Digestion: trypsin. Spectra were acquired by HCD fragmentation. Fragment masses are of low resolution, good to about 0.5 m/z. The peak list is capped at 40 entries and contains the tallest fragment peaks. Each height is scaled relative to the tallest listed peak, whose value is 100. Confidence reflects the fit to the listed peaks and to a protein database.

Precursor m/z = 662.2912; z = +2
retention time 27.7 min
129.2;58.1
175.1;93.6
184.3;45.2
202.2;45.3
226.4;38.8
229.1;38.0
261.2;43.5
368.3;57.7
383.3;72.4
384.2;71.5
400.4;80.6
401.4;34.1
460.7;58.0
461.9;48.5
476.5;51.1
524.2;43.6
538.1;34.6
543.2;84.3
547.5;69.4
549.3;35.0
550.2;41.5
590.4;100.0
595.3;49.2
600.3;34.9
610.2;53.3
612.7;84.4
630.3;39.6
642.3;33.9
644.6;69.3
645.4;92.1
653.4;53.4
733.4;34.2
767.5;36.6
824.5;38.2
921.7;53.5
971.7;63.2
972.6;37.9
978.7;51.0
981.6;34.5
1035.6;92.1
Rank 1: NSSGGPSM[Oxidation]GGPGFR (prob. 99%)
Modified residues: oxidation on M8
Formula: C53H82N18O20S
Theoretical neutral mass: 1322.5673 Da
Precursor mass error: +0.4 ppm
Explained intensity: 28%
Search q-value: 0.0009
Order not shown by the fragments: N1-S2, S7-M8, P11-F13
Peak assignments:
129.2;58.1 (none)
175.1;93.6 (y1)
184.3;45.2 (none)
202.2;45.3 (b2)
226.4;38.8 (none)
229.1;38.0 (none)
261.2;43.5 (a3)
368.3;57.7 (none)
383.3;72.4 (none)
384.2;71.5 (none)
400.4;80.6 (none)
401.4;34.1 (none)
460.7;58.0 (none)
461.9;48.5 (none)
476.5;51.1 (y4)
524.2;43.6 (none)
538.1;34.6 (none)
543.2;84.3 (none)
547.5;69.4 (none)
549.3;35.0 (none)
550.2;41.5 (none)
590.4;100.0 (y6)
595.3;49.2 (none)
600.3;34.9 (none)
610.2;53.3 (none)
612.7;84.4 (none)
630.3;39.6 (none)
642.3;33.9 (none)
644.6;69.3 (none)
645.4;92.1 (none)
653.4;53.4 (prec-H2O²⁺)
733.4;34.2 (none)
767.5;36.6 (none)
824.5;38.2 (y8)
921.7;53.5 (y9)
971.7;63.2 (none)
972.6;37.9 (none)
978.7;51.0 (y10)
981.6;34.5 (none)
1035.6;92.1 (y11)